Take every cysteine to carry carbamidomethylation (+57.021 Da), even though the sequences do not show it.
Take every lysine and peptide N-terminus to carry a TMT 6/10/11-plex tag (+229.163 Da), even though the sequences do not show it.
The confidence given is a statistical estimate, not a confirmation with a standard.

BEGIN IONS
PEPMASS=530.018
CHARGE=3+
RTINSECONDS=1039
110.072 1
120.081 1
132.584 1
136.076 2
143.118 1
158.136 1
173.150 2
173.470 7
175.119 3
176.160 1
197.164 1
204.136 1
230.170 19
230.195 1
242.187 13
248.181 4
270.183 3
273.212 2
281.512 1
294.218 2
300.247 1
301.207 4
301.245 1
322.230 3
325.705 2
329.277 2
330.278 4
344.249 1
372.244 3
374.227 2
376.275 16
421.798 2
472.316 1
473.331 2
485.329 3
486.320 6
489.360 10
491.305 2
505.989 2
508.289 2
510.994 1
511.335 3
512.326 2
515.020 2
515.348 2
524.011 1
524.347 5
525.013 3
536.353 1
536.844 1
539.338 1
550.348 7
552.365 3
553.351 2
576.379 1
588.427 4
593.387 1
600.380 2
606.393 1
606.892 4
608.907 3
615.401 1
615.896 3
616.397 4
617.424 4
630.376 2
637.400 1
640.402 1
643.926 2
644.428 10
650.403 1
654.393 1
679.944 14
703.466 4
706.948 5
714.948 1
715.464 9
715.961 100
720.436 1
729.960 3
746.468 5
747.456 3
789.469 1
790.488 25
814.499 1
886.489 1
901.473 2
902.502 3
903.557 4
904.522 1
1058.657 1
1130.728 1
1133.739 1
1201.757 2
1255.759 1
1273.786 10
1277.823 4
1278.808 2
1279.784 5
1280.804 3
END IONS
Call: AALKEQIK, probability 99%
Mods: only the fixed ones | Protein: Small ribosomal subunit protein uS14c (rps14, Q9GGE2) | Residues: 25-32 | Protein's organism: Chlamydomonas reinhardtii | Order not shown by the fragments: none
Peaks accounted for: cleaved tag 230.170 | a1 273.212 | b1 301.207 | a2 344.249 | b2 372.244 | y1 376.275 | b4++ 421.798 | b3 485.329 | b5++ 486.320 | y2 489.360 | parent-H2O+++ 524.011 | parent-NH3+++ 524.347 | b6++ 550.348 | y5++ 552.365 | b7++ 606.892 | y6++ 608.907 | y3 617.424 | y7++ 644.428 | y4 746.468

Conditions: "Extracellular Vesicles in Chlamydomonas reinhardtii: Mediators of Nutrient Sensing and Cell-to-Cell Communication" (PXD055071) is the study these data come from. Source organism: Chlamydomonas reinhardtii. The protein sample was treated with trypsin for digestion. Measured on Orbitrap Fusion (HCD).